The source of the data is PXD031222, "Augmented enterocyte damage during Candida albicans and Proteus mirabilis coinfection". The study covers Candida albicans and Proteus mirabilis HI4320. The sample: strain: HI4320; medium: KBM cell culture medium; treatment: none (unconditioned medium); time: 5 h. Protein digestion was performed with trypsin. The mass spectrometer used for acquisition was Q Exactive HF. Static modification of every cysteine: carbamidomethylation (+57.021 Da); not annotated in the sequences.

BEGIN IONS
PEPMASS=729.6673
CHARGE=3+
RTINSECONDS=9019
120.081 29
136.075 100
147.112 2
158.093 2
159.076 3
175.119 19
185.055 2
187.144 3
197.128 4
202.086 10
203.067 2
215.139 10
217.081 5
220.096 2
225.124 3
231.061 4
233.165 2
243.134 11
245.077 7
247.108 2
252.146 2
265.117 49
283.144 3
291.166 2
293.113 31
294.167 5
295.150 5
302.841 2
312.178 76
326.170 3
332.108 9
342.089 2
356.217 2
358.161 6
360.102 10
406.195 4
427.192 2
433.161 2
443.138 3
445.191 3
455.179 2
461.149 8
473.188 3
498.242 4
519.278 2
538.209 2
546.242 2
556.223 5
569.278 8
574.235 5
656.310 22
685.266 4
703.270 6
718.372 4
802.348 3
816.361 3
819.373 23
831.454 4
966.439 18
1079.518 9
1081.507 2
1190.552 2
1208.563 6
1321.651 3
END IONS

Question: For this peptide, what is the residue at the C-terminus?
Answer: Arginine, symbol R.

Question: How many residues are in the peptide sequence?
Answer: Peptide length = 18 residues.

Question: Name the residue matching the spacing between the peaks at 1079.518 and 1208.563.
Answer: Spacing 129.045 -> glutamate (E), residue mass 129.043.

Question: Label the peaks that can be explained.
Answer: y1 (175.119); y2 (312.178); y4 (498.242); y5 (569.278); y6 (656.310); y7 (819.373); y8 (966.439); y9 (1079.518); y10 (1208.563); y11 (1321.651); b2 (293.113); b3 (406.195); y1-NH3 (158.093); y2-H2O (294.167); y2-NH3 (295.150); y7-NH3 (802.348); y10-H2O (1190.552); a2 (265.117); internal SA (159.076); internal LT-CO (187.144); internal LT-H2O (197.128); internal DD-CO (203.067); internal LT (215.139); internal TD (217.081); internal EL-H2O (225.124); internal DD (231.061); internal EL (243.134); internal DE (245.077); internal TDD (332.108); internal LEL (356.217); internal DEL (358.161); internal DDE (360.102); internal LTDD (445.191); internal TDDE (461.149); internal DDEL (473.188); imm. F (120.081); imm. Y (136.075)

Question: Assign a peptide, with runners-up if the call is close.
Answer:
#1 YELTDDELELFYSAADHR | 99%